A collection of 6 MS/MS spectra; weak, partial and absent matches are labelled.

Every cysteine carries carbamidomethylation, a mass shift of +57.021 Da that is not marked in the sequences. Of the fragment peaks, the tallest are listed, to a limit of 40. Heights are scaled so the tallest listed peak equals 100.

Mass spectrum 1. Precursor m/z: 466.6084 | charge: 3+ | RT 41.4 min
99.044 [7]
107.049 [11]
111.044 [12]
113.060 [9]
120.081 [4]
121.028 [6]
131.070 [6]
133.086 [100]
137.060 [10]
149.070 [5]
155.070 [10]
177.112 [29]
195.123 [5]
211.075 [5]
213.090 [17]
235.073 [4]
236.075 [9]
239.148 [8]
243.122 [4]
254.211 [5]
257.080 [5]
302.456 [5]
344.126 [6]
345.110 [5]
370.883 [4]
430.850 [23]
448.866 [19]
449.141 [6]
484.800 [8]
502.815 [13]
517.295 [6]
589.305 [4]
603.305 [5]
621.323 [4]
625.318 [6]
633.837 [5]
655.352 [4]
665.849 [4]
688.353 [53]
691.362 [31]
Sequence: no reliable match

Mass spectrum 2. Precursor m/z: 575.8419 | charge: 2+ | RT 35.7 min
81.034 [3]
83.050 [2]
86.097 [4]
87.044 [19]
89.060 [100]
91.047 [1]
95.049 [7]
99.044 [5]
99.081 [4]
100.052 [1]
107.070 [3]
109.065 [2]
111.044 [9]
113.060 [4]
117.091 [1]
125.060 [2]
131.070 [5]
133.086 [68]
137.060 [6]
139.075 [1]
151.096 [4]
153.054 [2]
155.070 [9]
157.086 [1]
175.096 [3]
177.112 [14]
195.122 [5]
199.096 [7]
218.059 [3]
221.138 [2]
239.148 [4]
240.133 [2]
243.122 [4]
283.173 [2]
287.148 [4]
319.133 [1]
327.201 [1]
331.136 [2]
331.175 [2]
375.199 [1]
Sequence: unknown

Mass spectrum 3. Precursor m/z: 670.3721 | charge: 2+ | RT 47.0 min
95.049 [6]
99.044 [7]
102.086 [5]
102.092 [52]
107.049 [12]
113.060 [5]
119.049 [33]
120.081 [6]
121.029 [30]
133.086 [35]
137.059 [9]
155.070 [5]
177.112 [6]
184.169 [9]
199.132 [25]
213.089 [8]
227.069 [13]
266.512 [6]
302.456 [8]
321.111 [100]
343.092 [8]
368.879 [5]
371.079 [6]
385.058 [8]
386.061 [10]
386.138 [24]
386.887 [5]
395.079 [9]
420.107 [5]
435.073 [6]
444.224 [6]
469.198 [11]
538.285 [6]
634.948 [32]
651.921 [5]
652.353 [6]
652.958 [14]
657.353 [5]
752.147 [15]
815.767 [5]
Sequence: not identified

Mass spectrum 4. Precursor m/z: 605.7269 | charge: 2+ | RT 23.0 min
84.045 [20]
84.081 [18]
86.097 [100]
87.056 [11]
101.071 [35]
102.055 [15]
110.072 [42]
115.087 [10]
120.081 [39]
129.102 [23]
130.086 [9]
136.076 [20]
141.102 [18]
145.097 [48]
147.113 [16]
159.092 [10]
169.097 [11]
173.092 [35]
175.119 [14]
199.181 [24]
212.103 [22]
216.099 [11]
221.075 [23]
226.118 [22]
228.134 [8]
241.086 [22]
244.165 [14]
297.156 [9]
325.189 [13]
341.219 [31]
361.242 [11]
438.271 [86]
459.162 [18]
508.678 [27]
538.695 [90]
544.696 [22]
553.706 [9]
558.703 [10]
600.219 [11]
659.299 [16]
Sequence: no confident match

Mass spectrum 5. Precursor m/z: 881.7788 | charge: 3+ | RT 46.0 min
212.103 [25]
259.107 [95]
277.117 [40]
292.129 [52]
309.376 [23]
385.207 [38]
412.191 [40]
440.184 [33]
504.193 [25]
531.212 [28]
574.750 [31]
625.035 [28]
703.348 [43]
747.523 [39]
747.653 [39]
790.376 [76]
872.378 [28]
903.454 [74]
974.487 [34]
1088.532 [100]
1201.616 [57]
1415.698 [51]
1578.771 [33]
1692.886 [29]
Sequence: (ac)-SFYQPSLSLYDVLNALSNQTGQR [fairly high]
PTMs: acetylation on the N-terminus
Monoisotopic mass: 2642.2976 Da
Mass error: +6.4 ppm
Matched intensity: 72%
Backbone bonds with an ion: 10 of 22
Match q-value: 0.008
Taxon: Saccharomyces cerevisiae
Ion assignments:
212.103 [25] "unassigned"
259.107 [95] "b2-18"
277.117 [40] "b2"
292.129 [52] "int. YQ"
309.376 [23] "unassigned"
385.207 [38] "int. PSLS"
412.191 [40] "a3"
440.184 [33] "b3"
504.193 [25] "unassigned"
531.212 [28] "unassigned"
574.750 [31] "unassigned"
625.035 [28] "unassigned"
703.348 [43] "y6"
747.523 [39] "unassigned"
747.653 [39] "unassigned"
790.376 [76] "y7"
872.378 [28] "unassigned"
903.454 [74] "y8"
974.487 [34] "y9"
1088.532 [100] "y10"
1201.616 [57] "y11"
1415.698 [51] "y13"
1578.771 [33] "y14"
1692.886 [29] "unassigned"

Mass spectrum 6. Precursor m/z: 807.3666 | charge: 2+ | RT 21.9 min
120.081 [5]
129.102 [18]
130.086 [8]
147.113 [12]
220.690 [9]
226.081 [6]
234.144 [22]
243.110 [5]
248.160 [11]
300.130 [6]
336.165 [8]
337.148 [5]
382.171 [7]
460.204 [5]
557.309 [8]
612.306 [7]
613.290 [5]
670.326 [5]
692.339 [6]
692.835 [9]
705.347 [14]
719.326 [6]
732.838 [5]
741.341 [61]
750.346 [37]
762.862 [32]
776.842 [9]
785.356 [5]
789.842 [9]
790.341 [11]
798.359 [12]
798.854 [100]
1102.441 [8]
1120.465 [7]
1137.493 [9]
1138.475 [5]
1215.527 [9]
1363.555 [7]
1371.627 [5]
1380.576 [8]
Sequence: ISDCYKPCLQDSK [low]
Ion assignments:
120.081 [5] "unassigned"
129.102 [18] "y1-18"
130.086 [8] "y1-17"
147.113 [12] "y1"
220.690 [9] "unassigned"
226.081 [6] "unassigned"
234.144 [22] "y2"
243.110 [5] "unassigned"
248.160 [11] "unassigned"
300.130 [6] "unassigned"
336.165 [8] "unassigned"
337.148 [5] "unassigned"
382.171 [7] "unassigned"
460.204 [5] "y4-17"
557.309 [8] "unassigned"
612.306 [7] "unassigned"
613.290 [5] "unassigned"
670.326 [5] "unassigned"
692.339 [6] "unassigned"
692.835 [9] "unassigned"
705.347 [14] "unassigned"
719.326 [6] "unassigned"
732.838 [5] "unassigned"
741.341 [61] "unassigned"
750.346 [37] "y6"
762.862 [32] "unassigned"
776.842 [9] "unassigned"
785.356 [5] "unassigned"
789.842 [9] "unassigned"
790.341 [11] "unassigned"
798.359 [12] "parent-18^2+"
798.854 [100] "parent-17^2+"
1102.441 [8] "unassigned"
1120.465 [7] "b9-17"
1137.493 [9] "b9"
1138.475 [5] "unassigned"
1215.527 [9] "unassigned"
1363.555 [7] "b11-17"
1371.627 [5] "unassigned"
1380.576 [8] "b11"

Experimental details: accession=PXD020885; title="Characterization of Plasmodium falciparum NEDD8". This one is from Saccharomyces cerevisiae. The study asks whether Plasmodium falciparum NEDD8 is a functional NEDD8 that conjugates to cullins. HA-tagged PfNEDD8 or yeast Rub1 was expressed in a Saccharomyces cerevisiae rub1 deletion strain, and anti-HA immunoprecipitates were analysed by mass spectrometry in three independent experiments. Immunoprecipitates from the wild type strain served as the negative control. Sample details: strain: BY4741; material: anti-HA immunoprecipitate of cell lysate; genotype: rub1 deletion expressing HA-tagged yeast Rub1; treatment: anti-HA immunoprecipitation; medium: YPD; extract: in-gel tryptic digest. For digestion, trypsin was used. Instrument: Q Exactive HF; fragmentation: HCD.